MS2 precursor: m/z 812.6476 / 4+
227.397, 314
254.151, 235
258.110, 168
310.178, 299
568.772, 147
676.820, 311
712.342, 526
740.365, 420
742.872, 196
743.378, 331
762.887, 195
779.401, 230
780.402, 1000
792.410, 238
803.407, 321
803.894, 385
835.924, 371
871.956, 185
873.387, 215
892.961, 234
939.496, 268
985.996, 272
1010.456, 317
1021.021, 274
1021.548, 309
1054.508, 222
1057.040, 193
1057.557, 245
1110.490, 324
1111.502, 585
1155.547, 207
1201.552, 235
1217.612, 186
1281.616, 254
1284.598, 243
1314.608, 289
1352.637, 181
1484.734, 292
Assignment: EFTLTETNEAAADALSVSIETDKAPYYAAR
Match confidence: 60%
Also possible: none of these 40%
Annotation:
y6 740.365
y15^2 835.924
y13^2+i 743.378
y13 1484.734
y19^2 1021.021
y8 939.496
y11 1284.598
y14^2 792.410
y13^2 742.872
internal AAD 258.110

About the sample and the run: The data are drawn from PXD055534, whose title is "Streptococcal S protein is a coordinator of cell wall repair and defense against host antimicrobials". Origin (species): Streptococcus pneumoniae D39. Recorded for this sample: strain: D39; material: cell lysate; medium: C+Y medium; time: exponential phase (OD600 0.2); extract: GFP-Trap pull-down. Proteolysis: trypsin. The instrument in this experiment was Orbitrap Exploris 480.